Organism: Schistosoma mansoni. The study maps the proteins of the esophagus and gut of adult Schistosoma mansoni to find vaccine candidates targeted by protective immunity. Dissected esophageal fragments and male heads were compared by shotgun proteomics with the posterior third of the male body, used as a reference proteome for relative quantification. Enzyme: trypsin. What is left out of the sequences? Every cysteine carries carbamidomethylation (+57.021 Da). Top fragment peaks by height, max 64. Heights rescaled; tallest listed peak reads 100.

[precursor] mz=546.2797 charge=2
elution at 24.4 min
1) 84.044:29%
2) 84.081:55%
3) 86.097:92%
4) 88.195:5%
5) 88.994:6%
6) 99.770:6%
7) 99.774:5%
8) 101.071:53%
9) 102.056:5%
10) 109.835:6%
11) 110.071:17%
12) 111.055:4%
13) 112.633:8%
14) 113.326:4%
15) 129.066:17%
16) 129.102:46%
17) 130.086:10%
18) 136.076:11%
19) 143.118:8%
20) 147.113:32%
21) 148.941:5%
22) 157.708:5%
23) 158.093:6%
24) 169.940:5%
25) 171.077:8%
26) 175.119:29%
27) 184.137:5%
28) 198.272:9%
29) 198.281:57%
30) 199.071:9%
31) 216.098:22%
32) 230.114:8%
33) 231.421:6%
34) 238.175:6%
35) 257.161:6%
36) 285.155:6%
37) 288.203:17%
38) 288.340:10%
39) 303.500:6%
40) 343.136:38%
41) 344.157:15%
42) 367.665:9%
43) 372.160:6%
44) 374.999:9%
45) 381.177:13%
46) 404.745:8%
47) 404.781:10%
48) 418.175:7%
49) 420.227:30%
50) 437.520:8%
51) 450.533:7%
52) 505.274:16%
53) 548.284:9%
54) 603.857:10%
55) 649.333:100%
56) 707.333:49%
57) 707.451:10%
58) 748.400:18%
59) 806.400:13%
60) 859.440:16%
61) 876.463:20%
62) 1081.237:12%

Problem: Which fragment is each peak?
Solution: immonium Q-NH3 84.044, immonium K-NH3 84.081, immonium L/I 86.097, immonium Q 101.071, y1-H2O 129.102, y1-NH3 130.086, y1 147.113, b2-NH3 199.071, b2 216.098, b3 344.157, y3 420.227, y4 548.284, y5 649.333, y6 748.400, y7-NH3 859.440, y7 876.463

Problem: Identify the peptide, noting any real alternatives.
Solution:
1) TNQVTQCLK [0.99]